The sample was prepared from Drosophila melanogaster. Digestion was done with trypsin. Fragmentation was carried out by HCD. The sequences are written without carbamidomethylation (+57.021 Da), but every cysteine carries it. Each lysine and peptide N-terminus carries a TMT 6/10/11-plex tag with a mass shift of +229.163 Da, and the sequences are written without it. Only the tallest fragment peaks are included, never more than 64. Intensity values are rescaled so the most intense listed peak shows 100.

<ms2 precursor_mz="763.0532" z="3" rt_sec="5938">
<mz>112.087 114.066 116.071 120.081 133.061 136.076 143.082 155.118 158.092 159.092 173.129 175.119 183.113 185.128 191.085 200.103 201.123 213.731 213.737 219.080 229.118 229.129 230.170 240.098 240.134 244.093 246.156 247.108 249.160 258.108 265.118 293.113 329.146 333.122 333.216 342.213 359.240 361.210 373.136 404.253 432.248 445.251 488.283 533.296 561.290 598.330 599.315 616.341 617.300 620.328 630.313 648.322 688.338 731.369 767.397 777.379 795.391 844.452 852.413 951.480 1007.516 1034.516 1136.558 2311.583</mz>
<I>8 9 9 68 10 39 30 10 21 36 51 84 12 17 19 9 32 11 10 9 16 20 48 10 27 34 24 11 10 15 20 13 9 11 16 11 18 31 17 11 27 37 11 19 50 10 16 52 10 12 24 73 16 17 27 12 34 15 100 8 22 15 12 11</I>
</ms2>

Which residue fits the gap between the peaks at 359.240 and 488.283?
Observed difference: 129.043. Matching residue: glutamate (E). Residue mass: 129.043.

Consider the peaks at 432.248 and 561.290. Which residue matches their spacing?
The step is 129.042; glutamate (E) has residue mass 129.043 and matches it.

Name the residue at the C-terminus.
It is arginine (R).

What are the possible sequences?
MAESFGVTVEYIDQELAR 0.99

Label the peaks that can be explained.
852.41: b(6) | 175.12: y(1) | 648.32: b(4) | 120.08: imm(F) | 616.34: y(5) | 173.13: int. VT-CO | 561.29: b(3) | 230.17: intact tag | 136.08: imm(Y) | 244.09: int. DQ | 795.39: b(5) | 201.12: int. VT | 361.21: b(1) | 432.25: b(2) | 767.40: a(5) | 246.16: y(2) | 630.31: b(4)-H2O | 1007.52: y(8) | 158.09: y(1)-NH3 | 229.13: y(2)-NH3 | 265.12: int. EY-CO | 533.30: a(3) | 359.24: y(3) | 731.37: y(6) | 373.14: int. DQE | 185.13: int. LA | 333.22: a(1) | 599.32: y(5)-NH3 | 229.12: int. VE | 1034.52: b(8)-H2O | 258.11: int. QE | 844.45: y(7) | 293.11: int. EY | 1136.56: y(9) | 620.33: a(4) | 183.11: int. VT-H2O | 777.38: b(5)-H2O | 488.28: y(4) | 342.21: y(3)-NH3 | 404.25: a(2) | 598.33: y(5)-H2O | 240.10: int. QE-H2O | 112.09: imm(R-NH3) | 951.48: b(7)

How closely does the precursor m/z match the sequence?
Using the theoretical m/z of 763.0541, one obtains an error of -1.2 ppm.